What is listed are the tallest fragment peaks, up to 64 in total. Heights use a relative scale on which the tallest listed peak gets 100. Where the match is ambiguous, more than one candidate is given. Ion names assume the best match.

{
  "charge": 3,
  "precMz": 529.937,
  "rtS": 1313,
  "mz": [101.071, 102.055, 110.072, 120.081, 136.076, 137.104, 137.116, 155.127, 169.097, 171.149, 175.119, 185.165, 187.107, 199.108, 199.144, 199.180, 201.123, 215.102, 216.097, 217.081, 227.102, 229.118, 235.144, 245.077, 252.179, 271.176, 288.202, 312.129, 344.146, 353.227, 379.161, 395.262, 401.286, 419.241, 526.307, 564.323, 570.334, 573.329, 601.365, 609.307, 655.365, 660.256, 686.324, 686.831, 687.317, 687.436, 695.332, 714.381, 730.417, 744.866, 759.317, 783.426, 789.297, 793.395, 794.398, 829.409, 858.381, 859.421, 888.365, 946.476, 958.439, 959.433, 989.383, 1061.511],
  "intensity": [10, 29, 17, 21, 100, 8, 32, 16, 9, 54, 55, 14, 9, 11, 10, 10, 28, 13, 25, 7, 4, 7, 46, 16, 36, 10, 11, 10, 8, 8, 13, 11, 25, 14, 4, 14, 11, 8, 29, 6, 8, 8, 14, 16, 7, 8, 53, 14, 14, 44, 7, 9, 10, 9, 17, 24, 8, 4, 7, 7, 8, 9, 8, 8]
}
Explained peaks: 175.119 (y1+), 288.202 (y2+), 401.286 (y3+), 601.365 (y5+), 946.476 (y8+), 1061.511 (y9+), 609.307 (y10++), 695.332 (y11++), 744.866 (y12++), 199.144 (b2+), 271.176 (y2-NH3+), 686.324 (y11-H2O++), 171.149 (a2+), 794.398 (precursor++), 102.055 (immonium E), 686.831 (y11-H2O++ M+1)
ID: VVD[Carbamidomethyl]RDSEEAEIIR
Assignment confidence: 0.85
Other candidates: anything else, probability 0.15
Modifications: carbamidomethylation on D3
Molecular formula: C65H110N20O26
Monoisotopic mass: 1586.7900 Da
Explained intensity: 36%
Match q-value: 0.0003
Species: Homo sapiens
Order not fixed by the main ion series: S6-E8, A9-E10

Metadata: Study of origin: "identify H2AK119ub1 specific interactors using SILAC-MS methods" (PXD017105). The sample under study is from Homo sapiens. Sample details: strain: HEK293T; material: nuclear extract pull-down; extract: mononucleosome pull-down, in-gel digest; bait: H2AK119ub1 mononucleosome and unmodified H2A mononucleosome mixed. Digestion: trypsin. Instrument: Q Exactive; fragmentation: HCD.